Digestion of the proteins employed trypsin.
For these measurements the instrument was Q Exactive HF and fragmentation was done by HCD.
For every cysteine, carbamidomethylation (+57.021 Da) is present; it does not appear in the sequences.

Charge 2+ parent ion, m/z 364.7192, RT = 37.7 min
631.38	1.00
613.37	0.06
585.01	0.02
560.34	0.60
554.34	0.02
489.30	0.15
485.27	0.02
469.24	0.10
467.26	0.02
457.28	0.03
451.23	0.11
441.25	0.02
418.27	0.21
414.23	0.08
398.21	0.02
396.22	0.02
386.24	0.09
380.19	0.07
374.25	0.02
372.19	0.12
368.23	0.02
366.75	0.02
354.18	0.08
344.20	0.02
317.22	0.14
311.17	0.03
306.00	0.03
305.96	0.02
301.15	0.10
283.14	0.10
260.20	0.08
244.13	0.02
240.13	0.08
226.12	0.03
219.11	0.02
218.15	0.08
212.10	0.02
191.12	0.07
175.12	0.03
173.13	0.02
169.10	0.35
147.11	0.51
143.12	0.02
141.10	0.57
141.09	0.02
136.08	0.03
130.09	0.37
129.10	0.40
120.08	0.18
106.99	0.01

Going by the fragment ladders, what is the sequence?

Precursor m/z 364.7192, charge 2+, neutral mass 727.424 Da.

y series, reading in from the C-terminus, initial value water plus a proton (19.018):
y1 147.11: +128.09 = K
y2 260.20: +113.09 = L/I
y3 317.22: +57.02 = G
y4 418.27: +101.05 = T
y5 489.30: +71.03 = A
y6 560.34: +71.04 = A
y7 631.38: +71.04 = A
Subtracting the last y ion from MH+: 97.05 = P

The b ions, taken from the N-terminus, build up from a proton (1.007):
b2 169.10: +168.09 = maybe A + P; order not shown
b3 240.13: +71.03 = A
b4 311.17: +71.04 = A
b6 469.24: +158.07 = maybe A + S, or G + T; order not shown
Delta (MH+ - H2O - last b): 241.18 = maybe K + L/I; order not shown

The spectrum is assigned to PAAATGIK, calculated mass 727.423 Da. These steps cannot tell L from I.

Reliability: 99%
Peak identities: y7 631.38 | y6 560.34 | a2 141.10 | y1 147.11 | y1-H2O 129.10 | y1-NH3 130.09 | b2 169.10 | y4 418.27 | y5 489.30 | y3 317.22 | b6-H2O 451.23 | b6 469.24 | internal AATG 301.15 | b3 240.13 | y2 260.20 | y7-H2O 613.37 | b4 311.17 | internal AAT-H2O 226.12 | internal AAT 244.13 | a6 441.25